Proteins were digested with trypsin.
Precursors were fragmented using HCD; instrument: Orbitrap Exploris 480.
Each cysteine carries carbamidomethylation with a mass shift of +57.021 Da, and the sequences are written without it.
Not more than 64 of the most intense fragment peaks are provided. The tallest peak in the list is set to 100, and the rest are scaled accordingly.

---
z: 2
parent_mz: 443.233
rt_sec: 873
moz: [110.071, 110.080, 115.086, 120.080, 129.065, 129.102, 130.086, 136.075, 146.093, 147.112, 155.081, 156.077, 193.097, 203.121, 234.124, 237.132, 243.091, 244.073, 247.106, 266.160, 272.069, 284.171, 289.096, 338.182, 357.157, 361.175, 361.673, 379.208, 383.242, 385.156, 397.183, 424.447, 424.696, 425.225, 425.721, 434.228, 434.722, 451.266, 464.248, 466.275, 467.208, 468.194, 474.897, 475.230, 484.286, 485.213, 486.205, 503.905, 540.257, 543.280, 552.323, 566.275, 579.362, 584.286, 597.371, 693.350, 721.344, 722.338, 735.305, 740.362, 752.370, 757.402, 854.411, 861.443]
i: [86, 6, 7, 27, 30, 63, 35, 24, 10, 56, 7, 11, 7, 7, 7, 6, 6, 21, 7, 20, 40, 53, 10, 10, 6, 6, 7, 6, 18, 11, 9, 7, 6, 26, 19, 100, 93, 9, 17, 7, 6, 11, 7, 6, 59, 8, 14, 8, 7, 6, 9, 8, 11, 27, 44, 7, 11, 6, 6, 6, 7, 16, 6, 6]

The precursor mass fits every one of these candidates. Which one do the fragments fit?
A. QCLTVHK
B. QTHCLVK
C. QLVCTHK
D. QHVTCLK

Option: A; peptide: QCLTVHK. Matched ions (b and y): 8 for A, 3 for B, 4 for C and 3 for D.

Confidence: confident
Peak labels:
mz,ion
110.071,immonium H
129.102,y(1)-18
130.086,y(1)-17
147.112,y(1)
237.132,int VH
266.160,y(2)-18
272.069,b(2)-17
284.171,y(2)
289.096,b(2)
338.182,int TVH
361.175,b(6)-18^2+
379.208,y(6)^2+
383.242,y(3)
385.156,b(3)-17
434.228,p-18^2+
434.722,p-17^2+
451.266,int LTVH
466.275,y(4)-18
484.286,y(4)
485.213,b(4)-18
486.205,b(4)-17
579.362,y(5)-18
584.286,b(5)-18
597.371,y(5)
721.344,b(6)-18
757.402,y(6)